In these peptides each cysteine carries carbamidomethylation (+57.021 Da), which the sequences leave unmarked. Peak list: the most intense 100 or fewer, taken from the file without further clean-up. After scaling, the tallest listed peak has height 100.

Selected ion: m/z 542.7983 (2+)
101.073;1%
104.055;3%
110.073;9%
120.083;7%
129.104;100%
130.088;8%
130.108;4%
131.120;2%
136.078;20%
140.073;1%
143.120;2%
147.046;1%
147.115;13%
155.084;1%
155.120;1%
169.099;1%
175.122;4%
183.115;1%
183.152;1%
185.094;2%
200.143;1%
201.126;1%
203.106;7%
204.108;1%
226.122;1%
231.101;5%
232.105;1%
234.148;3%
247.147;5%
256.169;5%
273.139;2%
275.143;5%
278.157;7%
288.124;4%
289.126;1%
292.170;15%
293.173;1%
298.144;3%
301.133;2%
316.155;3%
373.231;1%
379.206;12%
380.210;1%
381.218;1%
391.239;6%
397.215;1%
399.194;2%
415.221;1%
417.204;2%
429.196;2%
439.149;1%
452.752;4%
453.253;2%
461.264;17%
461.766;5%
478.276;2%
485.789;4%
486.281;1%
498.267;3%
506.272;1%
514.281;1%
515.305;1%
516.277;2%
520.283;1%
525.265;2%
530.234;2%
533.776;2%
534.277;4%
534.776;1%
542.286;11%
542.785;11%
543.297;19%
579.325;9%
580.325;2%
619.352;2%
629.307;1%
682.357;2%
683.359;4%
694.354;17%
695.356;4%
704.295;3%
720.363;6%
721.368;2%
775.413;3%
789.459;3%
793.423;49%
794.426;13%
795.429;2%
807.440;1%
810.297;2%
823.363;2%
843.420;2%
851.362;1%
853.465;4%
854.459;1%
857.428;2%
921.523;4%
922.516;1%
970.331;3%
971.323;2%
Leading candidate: YKVDTVTMK, 99%
Elemental formula: C48H81N11O15S; Precursor error: +17.1 ppm; Explained intensity: 65%; Bonds covered: 8 of 8; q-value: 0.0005; Protein: NAD(P)/FAD-dependent oxidoreductase (CNY62_09535, A0A1D2KAW5); Position in protein: 263-271; Organism: Brochothrix thermosphacta; Order not shown by the fragments: none
Ion assignments: y1-H2O+ at 129.104; y7+ at 793.423; immonium Y at 136.078; y8++ at 461.264; y6+ at 694.354; b2+ at 292.170; y1+ at 147.115; y7+ isotope at 794.426; y3+ at 379.206; y5+ at 579.325; y1-NH3+ at 130.088; y2+ at 278.157; b3+ at 391.239; y8++ isotope at 461.766; b2-NH3+ at 275.143; y8-NH3++ at 452.752; y8+ at 921.523; y6+ isotope at 695.356; y1-H2O+ isotope at 130.108; y7-H2O+ at 775.413; int VDT at 316.155; immonium M at 104.055; int VDT-H2O at 298.144; y4+ at 478.276; int DTVT at 417.204; y8-NH3++ isotope at 453.253; y5+ isotope at 580.325; y7+ 2nd isotope at 795.429; b3-H2O+ at 373.231; b4+ at 506.272; int TV at 201.126; b2+ isotope at 293.173; y7++ at 397.215; y3+ isotope at 380.210; b7+ at 807.440; int VDTV at 415.221; int TV-H2O at 183.115

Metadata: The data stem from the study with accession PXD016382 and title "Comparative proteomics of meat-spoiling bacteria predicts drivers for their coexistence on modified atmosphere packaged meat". Conditions of this sample: material: bacterial cells; medium: meat simulation medium; time: exponential growth phase. Cleaved with trypsin. Instrument: Q Exactive HF-X (fragmentation by HCD).